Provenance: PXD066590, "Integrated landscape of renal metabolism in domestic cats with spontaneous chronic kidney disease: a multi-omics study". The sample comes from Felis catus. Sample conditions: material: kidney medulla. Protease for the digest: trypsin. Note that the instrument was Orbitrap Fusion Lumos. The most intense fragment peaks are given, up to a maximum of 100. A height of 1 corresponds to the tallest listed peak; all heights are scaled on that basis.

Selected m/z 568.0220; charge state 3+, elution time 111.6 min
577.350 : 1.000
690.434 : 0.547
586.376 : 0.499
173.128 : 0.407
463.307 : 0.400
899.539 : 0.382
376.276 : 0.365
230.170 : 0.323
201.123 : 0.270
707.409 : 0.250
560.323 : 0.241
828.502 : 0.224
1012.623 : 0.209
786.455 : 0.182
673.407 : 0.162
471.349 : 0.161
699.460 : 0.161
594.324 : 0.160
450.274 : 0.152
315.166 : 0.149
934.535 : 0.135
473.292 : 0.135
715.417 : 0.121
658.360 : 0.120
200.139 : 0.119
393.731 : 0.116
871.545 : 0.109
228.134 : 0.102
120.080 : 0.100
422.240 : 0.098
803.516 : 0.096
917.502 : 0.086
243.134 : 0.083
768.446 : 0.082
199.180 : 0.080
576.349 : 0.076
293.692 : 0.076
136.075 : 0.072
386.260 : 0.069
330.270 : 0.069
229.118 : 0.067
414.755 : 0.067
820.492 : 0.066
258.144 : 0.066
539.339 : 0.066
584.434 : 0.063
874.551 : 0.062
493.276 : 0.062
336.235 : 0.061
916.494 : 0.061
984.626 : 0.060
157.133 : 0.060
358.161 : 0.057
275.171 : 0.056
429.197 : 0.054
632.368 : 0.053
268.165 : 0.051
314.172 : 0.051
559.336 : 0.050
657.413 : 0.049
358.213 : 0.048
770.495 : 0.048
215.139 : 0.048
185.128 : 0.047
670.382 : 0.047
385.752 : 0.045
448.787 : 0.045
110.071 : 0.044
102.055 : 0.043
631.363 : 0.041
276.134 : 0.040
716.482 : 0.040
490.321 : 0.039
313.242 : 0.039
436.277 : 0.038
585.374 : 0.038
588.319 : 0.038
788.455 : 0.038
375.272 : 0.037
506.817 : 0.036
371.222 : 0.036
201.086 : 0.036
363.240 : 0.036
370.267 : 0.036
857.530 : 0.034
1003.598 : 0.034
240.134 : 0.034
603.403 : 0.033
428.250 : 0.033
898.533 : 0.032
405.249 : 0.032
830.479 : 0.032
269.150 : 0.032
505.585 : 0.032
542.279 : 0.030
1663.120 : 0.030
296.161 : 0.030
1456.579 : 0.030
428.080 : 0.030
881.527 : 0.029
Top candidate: LK(tmt)DLEALLNSK(tmt)
Est. probability: 99%
Lower-ranked matches: none in contention
Elemental formula: C71[13C]8H138N16[15N]2O22; Monoisotopic mass: 1701.0442 Da; Precursor error: -0.0 ppm; Explained intensity: 64%; Bonds covered: 9 of 10; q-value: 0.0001; Protein match: Lamin A/C (LMNA, A0ABI7X951); Location: 134-144; Observed mass: 1701.044 Da
Assignments: 102.055 Imm-E, 157.133 int(AL-28), 185.128 int(AL), 200.139 int(LN-28), 201.086 int(EA), 201.123 int(DL-28), 215.139 int(LE-28), 228.134 int(LN), 229.118 int(DL), 230.170 whole tag, 243.134 int(LE), 293.692 b3^2, 296.161 int(LEA-18), 314.172 int(LEA), 315.166 int(LNS), 358.161 int(DLE), 376.276 y1, 414.755 b5^2, 428.250 int(LLNS), 429.197 int(DLEA), 450.274 b6^2, 463.307 y2, 471.349 b2, 473.292 int(K(tmt)D), 506.817 b7^2, 559.336 y3-18, 560.323 y3-17, 577.350 y3, 586.376 b3, 673.407 y4-17, 690.434 y4, 699.460 b4, 715.417 int(K(tmt)DLE), 803.516 y5, 828.502 b5, 857.530 y6-17, 871.545 a6, 874.551 y6, 881.527 b6-18, 899.539 b6, 984.626 a7, 1003.598 y7, 1012.623 b7